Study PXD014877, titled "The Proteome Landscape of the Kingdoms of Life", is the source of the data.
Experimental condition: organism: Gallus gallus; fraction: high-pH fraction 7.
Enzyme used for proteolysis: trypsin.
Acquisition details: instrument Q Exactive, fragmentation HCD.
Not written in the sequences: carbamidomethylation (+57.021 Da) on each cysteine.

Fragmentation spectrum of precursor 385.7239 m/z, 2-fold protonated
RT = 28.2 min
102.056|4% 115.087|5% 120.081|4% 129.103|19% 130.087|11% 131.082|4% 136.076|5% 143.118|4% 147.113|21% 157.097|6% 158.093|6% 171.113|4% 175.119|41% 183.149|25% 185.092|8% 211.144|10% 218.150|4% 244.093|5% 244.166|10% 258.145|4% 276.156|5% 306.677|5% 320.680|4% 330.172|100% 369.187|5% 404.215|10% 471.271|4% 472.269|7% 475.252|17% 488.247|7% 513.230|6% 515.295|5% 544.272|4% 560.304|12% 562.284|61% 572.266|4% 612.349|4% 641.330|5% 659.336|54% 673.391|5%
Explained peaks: 147.113 -> y1 +K, 276.156 -> y2 +E, 560.304 -> y5 +NGI, 673.391 -> y6 +I, 211.144 -> b2 +PI, 129.103 -> y1-H2O, 130.087 -> y1-NH3, 258.145 -> y2-H2O, 183.149 -> a2, 102.056 -> Imm-E
Proposed peptide: PINGIEK
Assignment confidence: tentative, 50%
Alternatives: PIDQVAK - speculative, 10%; something unlisted - tentative, 40%
More than one peptide fits the precursor and some of the fragments.
Measured neutral mass: 769.433 Da